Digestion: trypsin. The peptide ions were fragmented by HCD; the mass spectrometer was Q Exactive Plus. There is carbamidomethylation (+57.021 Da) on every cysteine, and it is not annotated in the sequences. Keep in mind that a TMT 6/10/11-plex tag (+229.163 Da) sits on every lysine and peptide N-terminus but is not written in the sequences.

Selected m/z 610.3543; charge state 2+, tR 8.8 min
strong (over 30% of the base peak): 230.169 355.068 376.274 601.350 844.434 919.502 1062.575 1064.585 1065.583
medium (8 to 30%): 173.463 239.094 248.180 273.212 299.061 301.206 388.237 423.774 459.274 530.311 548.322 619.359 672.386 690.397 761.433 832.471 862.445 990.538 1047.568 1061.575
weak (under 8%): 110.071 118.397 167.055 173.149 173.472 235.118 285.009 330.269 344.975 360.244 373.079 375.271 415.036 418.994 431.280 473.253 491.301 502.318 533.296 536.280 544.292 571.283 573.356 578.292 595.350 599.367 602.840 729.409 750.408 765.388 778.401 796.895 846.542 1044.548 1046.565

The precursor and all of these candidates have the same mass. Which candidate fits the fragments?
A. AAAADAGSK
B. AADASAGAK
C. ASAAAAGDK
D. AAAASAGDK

Answer: C

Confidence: 0.99
Fragment ions:
376.274 → y1
230.169 → tag ion
844.434 → b8
601.350 → b5
919.502 → y8
530.311 → b4
690.397 → y5
761.433 → y6
301.206 → b1
619.359 → y4
459.274 → b3
672.386 → b6
548.322 → y3
388.237 → b2
832.471 → y7
273.212 → a1
729.409 → b7
431.280 → a3
491.301 → y2
502.318 → a4
573.356 → a5
360.244 → a2